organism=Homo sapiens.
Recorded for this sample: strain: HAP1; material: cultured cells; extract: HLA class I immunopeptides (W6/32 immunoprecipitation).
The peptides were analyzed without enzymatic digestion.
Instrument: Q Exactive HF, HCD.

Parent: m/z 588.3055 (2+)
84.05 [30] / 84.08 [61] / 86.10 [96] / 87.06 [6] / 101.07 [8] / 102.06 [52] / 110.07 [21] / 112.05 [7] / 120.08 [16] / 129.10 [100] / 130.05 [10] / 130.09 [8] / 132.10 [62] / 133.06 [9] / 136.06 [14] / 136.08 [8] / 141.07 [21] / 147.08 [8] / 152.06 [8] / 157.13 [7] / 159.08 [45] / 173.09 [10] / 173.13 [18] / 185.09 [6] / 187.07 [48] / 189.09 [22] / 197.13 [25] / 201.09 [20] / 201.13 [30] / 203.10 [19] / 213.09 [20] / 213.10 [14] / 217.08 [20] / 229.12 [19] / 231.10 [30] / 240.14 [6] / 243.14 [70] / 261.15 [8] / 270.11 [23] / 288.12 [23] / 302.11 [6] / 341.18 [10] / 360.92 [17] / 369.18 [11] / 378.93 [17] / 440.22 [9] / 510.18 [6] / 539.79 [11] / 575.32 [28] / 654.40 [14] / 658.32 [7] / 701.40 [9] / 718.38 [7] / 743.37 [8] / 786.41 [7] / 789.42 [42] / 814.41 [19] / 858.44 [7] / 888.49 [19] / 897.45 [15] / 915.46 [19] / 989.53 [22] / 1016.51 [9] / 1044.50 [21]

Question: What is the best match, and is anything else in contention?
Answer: GETVAREATEL (prob. 0.99)

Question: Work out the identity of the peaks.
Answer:
Imm-E-H2O 84.05
Imm-L/I 86.10
Imm-E 102.06
y1 132.10
a2 159.08
internal AT 173.09
internal TV-CO 173.13
b2 187.07
internal EA 201.09
internal TV 201.13
internal ET-CO 203.10
internal ET-H2O 213.09
internal ET 231.10
y2-H2O 243.14
y2 261.15
b3-H2O 270.11
b3 288.12
b4-H2O 369.18
y6 718.38
b7 743.37
a8 786.41
y7 789.42
b8 814.41
y8 888.49
b9-H2O 897.45
b9 915.46
y9 989.53
a10 1016.51
b10 1044.50

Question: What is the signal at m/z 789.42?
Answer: m/z 789.42 is assigned as y7, that is, the last 7 residues (AREATEL), charge 1+.